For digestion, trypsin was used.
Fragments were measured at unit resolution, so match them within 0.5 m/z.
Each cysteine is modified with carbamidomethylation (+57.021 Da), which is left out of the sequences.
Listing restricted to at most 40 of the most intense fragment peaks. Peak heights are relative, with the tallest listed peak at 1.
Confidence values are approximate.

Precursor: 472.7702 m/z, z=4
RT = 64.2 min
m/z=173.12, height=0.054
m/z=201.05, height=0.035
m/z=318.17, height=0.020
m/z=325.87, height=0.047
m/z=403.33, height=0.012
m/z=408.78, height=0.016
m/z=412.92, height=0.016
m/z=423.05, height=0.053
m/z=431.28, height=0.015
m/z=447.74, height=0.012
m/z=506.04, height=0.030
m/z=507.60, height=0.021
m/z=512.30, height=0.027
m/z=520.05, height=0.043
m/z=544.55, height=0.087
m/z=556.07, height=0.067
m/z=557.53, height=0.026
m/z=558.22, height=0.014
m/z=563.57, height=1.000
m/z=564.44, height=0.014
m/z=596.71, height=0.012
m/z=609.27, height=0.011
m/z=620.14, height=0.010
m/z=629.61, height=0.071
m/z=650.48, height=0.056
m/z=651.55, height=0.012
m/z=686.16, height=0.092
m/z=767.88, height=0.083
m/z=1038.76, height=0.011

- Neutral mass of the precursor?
  1887.052 Da; that is (m/z − 1.00728) times 4.

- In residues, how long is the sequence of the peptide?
  Residues: 16.

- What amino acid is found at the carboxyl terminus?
  Arginine, i.e. R.

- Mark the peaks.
  173.12 a2, 201.05 b2, 325.87 y5²⁺, 507.60 y8²⁺, 512.30 y12³⁺, 544.55 y13³⁺, 556.07 y9²⁺, 563.57 b10²⁺ or y14³⁺, 629.61 y10²⁺, 650.48 y5, 651.55 y5 isotope, 686.16 y11²⁺, 767.88 y12²⁺

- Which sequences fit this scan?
  TVGPYLFPHLIPQLHR
Assignment confidence: secure
Runners-up: none